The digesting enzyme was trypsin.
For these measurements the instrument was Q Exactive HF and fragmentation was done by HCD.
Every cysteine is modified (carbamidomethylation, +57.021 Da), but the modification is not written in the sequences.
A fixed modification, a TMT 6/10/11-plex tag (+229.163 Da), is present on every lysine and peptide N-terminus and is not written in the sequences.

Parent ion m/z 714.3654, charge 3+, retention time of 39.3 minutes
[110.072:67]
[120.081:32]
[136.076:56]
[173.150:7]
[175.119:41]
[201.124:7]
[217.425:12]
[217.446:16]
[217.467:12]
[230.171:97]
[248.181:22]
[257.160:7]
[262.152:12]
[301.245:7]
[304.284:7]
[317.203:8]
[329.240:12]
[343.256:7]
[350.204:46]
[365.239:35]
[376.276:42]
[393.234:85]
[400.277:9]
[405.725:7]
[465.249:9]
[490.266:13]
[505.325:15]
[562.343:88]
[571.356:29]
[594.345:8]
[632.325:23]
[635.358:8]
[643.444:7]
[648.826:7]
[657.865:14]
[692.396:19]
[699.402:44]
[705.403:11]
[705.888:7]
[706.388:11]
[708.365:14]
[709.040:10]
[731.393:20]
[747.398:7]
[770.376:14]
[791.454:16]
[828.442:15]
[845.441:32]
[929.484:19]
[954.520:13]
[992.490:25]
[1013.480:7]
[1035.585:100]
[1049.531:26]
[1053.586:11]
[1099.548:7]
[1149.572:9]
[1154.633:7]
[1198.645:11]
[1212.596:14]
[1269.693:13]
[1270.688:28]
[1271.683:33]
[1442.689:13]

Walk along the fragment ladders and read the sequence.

Converting the precursor at m/z 714.3654 (3+) to neutral mass gives 2140.074 Da.

y-ion ladder, read starting at the C-terminus, from H2O plus a proton (19.018):
y1 376.276: +357.258 = K(+229.16)
y2 505.325: +129.049 = E
y3 562.343: +57.018 = G
y4 699.402: +137.059 = H
y5 828.442: +129.040 = E
y6 929.484: +101.042 = T
y8 1149.572: +220.088 = a gap that could be G + Y
Going from the last y ion to the whole peptide (MH+): 991.51 = a gap (residues unknown)

b ions: N-terminus first, starting mass one proton (1.007):
b1 317.203: +316.196 = S with the terminal +229.16
b3 632.325: +315.122 = a gap that could be E + W
b4 731.393: +99.068 = V
b5 845.441: +114.048 = N
b6 992.490: +147.049 = F
b7 1049.531: +57.041 = G
b8 1212.596: +163.065 = Y
b10 1442.689: +230.093 = a gap that could be E + T, or M + V

What the steps support is S<315.122>VNFGYTEHGEK; they leave the rest open.

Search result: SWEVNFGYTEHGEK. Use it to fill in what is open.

315.122 Da is WE, whose residues add up to 315.122.
Total: 2140.063 Da calculated, 2140.074 Da from the precursor.

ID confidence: 99%
Marked peaks: intact tag = 230.17, y3 = 562.34, imm. H = 110.07, imm. Y = 136.08, y4++ = 350.20, y4 = 699.40, y1 = 376.28, b5 = 845.44, imm. F = 120.08, b7 = 1049.53, b6 = 992.49, b3 = 632.33, b4 = 731.39, y6 = 929.48, y5 = 828.44, y2 = 505.33, parent-H2O+++ = 708.37, b8 = 1212.60, b10 = 1442.69, y6++ = 465.25, y8 = 1149.57, b1 = 317.20, y9++ = 648.83, y5-H2O++ = 405.73